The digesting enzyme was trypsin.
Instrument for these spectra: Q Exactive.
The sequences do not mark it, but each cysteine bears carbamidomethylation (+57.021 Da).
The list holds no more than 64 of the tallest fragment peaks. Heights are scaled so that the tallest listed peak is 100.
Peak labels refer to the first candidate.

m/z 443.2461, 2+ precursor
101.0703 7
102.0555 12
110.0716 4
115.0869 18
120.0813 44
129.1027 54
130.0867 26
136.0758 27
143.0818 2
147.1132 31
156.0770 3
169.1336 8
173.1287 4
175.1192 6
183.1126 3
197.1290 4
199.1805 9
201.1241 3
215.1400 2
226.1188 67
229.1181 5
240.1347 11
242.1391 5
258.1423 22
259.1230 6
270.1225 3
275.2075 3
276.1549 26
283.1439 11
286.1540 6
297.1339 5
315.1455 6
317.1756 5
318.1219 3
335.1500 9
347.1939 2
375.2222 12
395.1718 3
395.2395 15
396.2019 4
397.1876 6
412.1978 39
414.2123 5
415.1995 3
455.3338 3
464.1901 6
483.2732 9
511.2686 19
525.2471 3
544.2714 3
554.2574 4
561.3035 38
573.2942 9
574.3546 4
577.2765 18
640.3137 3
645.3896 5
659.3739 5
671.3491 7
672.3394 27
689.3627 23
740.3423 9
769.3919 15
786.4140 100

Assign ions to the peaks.
y1 = 147.1132, y2 = 276.1549, y3 = 375.2222, y4 = 561.3035, y5 = 689.3627, y6 = 786.4140, b2 = 197.1290, b4 = 511.2686, y1-H2O = 129.1027, y1-NH3 = 130.0867, y2-H2O = 258.1423, y4-NH3 = 544.2714, y5-H2O = 671.3491, y5-NH3 = 672.3394, y6-NH3 = 769.3919, a2 = 169.1336, a4 = 483.2732, internal VE-CO = 201.1241, internal PQ = 226.1188, internal VE = 229.1181, internal WV = 286.1540, internal QW = 315.1455, internal WVE-H2O = 397.1876, internal PQW = 412.1978, internal QWV = 414.2123, internal WVE = 415.1995, internal PQWVE = 640.3137, immonium Q = 101.0703, immonium E = 102.0555

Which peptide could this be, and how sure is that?
VPQWVEK
Confidence in the match: secure

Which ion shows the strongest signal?
That peak, m/z 786.4140, is y6: the last 6 residues (PQWVEK), charge 1+.